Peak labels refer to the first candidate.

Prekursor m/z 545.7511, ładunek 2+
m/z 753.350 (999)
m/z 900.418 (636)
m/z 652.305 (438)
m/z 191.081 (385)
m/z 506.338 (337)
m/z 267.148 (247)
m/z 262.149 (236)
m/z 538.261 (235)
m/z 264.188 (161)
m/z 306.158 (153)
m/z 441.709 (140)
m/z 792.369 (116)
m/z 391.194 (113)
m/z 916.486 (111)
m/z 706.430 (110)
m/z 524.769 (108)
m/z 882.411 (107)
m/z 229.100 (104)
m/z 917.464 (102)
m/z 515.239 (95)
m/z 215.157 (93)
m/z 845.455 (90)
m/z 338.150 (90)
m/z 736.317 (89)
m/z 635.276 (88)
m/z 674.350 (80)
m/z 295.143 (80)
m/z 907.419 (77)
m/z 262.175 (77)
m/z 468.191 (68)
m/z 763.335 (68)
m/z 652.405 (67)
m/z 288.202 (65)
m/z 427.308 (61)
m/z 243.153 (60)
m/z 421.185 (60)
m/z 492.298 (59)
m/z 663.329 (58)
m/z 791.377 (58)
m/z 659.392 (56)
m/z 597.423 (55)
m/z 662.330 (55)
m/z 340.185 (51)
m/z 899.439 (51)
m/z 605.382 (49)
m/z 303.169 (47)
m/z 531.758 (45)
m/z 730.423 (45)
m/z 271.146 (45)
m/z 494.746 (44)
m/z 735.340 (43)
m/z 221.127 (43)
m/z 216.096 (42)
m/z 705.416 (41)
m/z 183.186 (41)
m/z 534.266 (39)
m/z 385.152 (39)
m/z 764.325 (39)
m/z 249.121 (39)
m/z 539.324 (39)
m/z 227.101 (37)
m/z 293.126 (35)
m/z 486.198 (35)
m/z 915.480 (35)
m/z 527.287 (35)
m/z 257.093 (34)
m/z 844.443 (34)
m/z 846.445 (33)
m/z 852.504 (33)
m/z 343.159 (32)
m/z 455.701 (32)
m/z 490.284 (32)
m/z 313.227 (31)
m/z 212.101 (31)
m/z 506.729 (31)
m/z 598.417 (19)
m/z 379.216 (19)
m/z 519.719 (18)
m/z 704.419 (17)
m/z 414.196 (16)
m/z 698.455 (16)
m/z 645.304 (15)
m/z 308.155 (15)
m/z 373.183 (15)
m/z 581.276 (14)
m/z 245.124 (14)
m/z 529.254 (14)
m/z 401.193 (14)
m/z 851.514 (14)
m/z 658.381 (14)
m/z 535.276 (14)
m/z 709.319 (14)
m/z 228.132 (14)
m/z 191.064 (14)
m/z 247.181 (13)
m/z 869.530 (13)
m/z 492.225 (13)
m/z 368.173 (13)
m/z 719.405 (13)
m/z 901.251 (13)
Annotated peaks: 753.350 = y6+ | 900.418 = y7+ | 652.305 = y5+ | 191.081 = b1+ | 262.149 = y2+ | 538.261 = y4+ | 441.709 = y7-H2O++ | 391.194 = y3+ | 882.411 = y7-H2O+ | 338.150 = b2+ | 736.317 = y6-NH3+ | 635.276 = y5-NH3+ | 421.185 = b3-H2O+ | 735.340 = y6-H2O+ | 221.127 = int FT-CO | 216.096 = int TN | 249.121 = int FT | 373.183 = y3-H2O+ | 245.124 = y2-NH3+ | 368.173 = y6-H2O++
Matches:
1. (carb)-FFTNFESR, 0.99
Modified residues: carbamylation on the N-terminus; Theoretical neutral mass: 1089.4880 Da; Explained intensity: 47%; Bonds covered: 6 of 7; Protein: Pyridoxine-5'-phosphate oxidase (PNPO, Q9NVS9); Organism: Homo sapiens; Observed mass: 1089.488 Da; Residues whose order the peaks leave open: S7-R8

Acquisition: Source species: Homo sapiens. Sample conditions: strain: BT-474; material: cultured breast cancer cells; extract: full proteome, hydrophilic strong anion exchange fractionation; fraction: 11. Digestion enzyme: trypsin. Fragment ions were generated by HCD.